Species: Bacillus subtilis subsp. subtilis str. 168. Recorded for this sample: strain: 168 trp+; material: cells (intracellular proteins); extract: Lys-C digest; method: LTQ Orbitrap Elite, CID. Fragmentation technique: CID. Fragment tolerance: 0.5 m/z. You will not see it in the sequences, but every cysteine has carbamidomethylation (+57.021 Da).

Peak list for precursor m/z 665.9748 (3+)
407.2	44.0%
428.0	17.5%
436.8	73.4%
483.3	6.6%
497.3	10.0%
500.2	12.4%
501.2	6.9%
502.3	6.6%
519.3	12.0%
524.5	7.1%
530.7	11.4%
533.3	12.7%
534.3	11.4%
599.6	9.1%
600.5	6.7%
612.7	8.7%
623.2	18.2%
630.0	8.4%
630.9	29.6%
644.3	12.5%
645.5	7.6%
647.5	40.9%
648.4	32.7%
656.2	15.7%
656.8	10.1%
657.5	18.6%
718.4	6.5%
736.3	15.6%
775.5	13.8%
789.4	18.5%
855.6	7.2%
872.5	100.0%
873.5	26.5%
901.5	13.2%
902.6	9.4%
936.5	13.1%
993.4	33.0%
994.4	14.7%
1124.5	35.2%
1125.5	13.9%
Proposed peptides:
1. ERDYGDAEGMPLEERTK, probability 0.90
Mods: none
Precursor mass error: +1.1 ppm
Explained intensity: 59%
Cleavages seen: 7 of 16
Protein: Uncharacterized phosphatase PhoE (phoE, O07617)
Location: 82-98
Taxon: Bacillus subtilis
Residues the ladder does not order: R2-D6, A7-E8, L12-E13, E14-K17
Peaks accounted for: y_7 = 872.5, y_7++ = 436.8, b_10 = 1124.5, b_9 = 993.4, y_11++ = 630.9, y_7 isotope = 873.5, b_7-H2O or y_14-H2O++ = 789.4, y_16+++ = 623.2, b_6 = 736.3, b_9 isotope = 994.4, b_10 isotope = 1125.5, y_6 = 775.5, b_8 = 936.5, y_4 = 533.3, y_5-H2O = 644.3, y_9++ = 530.7, b_9++ = 497.3, b_6-H2O = 718.4